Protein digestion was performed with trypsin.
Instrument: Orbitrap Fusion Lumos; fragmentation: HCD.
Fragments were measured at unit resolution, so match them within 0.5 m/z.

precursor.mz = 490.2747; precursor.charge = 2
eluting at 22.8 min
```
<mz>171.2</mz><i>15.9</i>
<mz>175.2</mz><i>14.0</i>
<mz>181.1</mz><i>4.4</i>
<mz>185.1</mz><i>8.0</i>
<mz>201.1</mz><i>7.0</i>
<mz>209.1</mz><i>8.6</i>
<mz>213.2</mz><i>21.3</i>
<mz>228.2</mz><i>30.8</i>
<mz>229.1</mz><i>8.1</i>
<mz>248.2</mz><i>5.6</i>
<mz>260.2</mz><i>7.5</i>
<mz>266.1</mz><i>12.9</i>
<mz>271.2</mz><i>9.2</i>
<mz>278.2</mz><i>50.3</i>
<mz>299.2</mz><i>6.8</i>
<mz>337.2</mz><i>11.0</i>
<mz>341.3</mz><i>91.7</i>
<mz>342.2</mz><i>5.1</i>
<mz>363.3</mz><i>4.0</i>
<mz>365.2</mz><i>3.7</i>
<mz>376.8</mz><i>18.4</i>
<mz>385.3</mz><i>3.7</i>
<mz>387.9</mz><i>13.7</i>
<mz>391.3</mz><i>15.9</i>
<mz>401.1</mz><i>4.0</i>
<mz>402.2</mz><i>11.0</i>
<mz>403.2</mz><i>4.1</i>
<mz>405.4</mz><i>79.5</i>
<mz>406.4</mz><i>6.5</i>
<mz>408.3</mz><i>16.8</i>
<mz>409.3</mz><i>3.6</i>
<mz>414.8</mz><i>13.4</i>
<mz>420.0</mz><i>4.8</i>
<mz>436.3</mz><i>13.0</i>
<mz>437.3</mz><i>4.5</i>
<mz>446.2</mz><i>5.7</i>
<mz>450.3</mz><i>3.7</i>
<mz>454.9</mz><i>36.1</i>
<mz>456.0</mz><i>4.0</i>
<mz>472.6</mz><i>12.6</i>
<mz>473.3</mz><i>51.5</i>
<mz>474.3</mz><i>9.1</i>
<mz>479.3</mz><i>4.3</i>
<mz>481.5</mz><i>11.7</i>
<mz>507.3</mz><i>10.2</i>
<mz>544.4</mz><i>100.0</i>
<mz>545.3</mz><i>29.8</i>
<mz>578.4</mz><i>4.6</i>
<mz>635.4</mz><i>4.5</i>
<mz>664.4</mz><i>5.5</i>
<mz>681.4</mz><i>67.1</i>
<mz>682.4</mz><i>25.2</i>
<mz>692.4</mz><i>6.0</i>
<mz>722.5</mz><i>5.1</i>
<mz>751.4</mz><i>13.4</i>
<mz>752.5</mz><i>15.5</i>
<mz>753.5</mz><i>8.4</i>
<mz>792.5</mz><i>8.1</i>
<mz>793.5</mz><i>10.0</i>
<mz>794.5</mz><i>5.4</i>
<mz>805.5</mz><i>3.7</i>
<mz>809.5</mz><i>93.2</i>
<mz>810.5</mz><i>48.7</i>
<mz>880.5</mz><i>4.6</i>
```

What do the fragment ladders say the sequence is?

The precursor at m/z 490.2747 with charge 2+ has a neutral mass of 978.535 Da.

The y series goes from the C-terminus, and its starting value is water plus a proton (19.018):
y1 175.2: +156.2 = R
y3 402.2: +227.0 = a gap that could be A + R, or K/Q + V, or L/I + N
y4 473.3: +71.1 = A
y5 544.4: +71.1 = A
y6 681.4: +137.0 = H
y7 752.5: +71.1 = A
y8 809.5: +57.0 = G
Subtracting the last y ion from MH+: 170.0 = a gap that could be A + V, or G + L/I

Reading from the N-terminal end, the b series starts at a proton (1.007):
b2 171.2: +170.2 = a gap that could be A + V, or G + L/I
b3 228.2: +57.0 = G
b4 299.2: +71.0 = A
b5 436.3: +137.1 = H
b6 507.3: +71.0 = A
b7 578.4: +71.1 = A
b8 692.4: +114.0 = N
b9 805.5: +113.1 = L/I
From: last b ion; to: whole peptide (MH+ - H2O); difference: 156.0 = R

Result: {170.2}GAHAANLR, incomplete where a mass is shown. L = Leu or Ile.

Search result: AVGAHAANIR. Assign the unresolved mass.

170.2 = AV (calculated 170.106)
The whole peptide comes to 978.536 Da, against 978.535 measured.

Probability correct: 99%
Identified fragments:
y1: 175.2
y3: 402.2
y4: 473.3
y5: 544.4
y6: 681.4
y6^2: 341.3
y7: 752.5
y7^2: 376.8
y8: 809.5
y8^2: 405.4
y9^2: 454.9
b2: 171.2
b3: 228.2
b4: 299.2
b5: 436.3
b6: 507.3
b7: 578.4
b8: 692.4
b9: 805.5
y3-NH3: 385.3
y8-NH3: 792.5
a5: 408.3
a6: 479.3
a4 or y2-NH3: 271.2
precursor-H2O^2: 481.5
y3+i: 403.2
b5+i: 437.3
y4+i: 474.3
y5+i: 545.3
y6+i: 682.4
y7+i: 753.5
y8+i: 810.5